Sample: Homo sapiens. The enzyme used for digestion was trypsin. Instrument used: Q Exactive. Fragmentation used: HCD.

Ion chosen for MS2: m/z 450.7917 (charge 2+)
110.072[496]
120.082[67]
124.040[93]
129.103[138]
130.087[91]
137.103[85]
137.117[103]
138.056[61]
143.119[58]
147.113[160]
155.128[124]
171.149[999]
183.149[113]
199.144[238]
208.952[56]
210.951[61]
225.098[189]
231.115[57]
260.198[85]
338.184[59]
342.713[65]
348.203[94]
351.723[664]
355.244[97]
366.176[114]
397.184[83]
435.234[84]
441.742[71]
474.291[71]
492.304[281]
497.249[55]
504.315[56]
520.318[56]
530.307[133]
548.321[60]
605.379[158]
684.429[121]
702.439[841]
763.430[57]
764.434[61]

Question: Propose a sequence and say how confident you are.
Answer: VVPLHSLK[+8.0142] (99%)

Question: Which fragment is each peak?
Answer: imm H (110.072); y1-H2O (137.117); y1 (155.128); a2 (171.149); b2 (199.144); HS internal (225.098); LHS internal (338.184); y6-H2O(2+) (342.713); PLH internal (348.203); y6(2+) (351.723); y3 (355.244); PLHS internal (435.234); y4-H2O (474.291); y4 (492.304); PLHSL internal (548.321); y5 (605.379); y6-H2O (684.429); y6 (702.439)

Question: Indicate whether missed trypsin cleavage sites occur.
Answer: No site was missed.

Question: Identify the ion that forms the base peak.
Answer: m/z 171.149 is labelled a2, which refers to the first 2 residues (VV), charge 1+, minus CO.

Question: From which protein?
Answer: Prolyl endopeptidase (PREP, P48147), residues 644 to 651.